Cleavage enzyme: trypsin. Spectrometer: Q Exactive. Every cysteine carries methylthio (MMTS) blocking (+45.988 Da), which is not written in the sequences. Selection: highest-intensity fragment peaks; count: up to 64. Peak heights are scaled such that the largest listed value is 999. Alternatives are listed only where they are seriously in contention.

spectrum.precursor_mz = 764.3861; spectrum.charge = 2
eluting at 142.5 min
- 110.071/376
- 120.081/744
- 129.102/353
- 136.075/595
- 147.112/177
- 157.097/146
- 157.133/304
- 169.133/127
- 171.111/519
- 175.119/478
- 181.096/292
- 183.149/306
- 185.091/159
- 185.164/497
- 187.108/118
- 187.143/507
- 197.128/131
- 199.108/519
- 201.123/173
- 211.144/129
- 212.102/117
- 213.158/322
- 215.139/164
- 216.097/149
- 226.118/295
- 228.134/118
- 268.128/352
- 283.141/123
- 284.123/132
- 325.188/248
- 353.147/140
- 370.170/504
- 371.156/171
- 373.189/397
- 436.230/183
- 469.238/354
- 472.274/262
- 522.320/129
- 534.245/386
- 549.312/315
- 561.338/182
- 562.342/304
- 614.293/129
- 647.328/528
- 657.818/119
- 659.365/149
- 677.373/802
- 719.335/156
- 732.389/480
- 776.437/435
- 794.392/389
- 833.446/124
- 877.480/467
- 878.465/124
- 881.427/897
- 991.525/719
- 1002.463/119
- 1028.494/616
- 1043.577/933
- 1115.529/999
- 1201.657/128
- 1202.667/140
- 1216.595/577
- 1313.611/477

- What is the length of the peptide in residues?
  The peptide has 13 residues.

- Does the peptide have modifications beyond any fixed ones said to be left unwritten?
  No, nothing to report.

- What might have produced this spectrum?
  LTPTSFSFLNNMR - 0.99

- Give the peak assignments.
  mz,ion
1115.529,y9
881.427,b8
120.081,imm. F
1028.494,y8
1216.595,y10
647.328,b6
187.143,a2
175.119,y1
1313.611,y11
794.392,y6
534.245,y4
215.139,b2
197.128,b2-H2O
Likely also present: AIMGLPLTPYPVEK (2+), giving y1 147.112, b4 373.189, y4 472.274, y6 732.389, y9 1043.577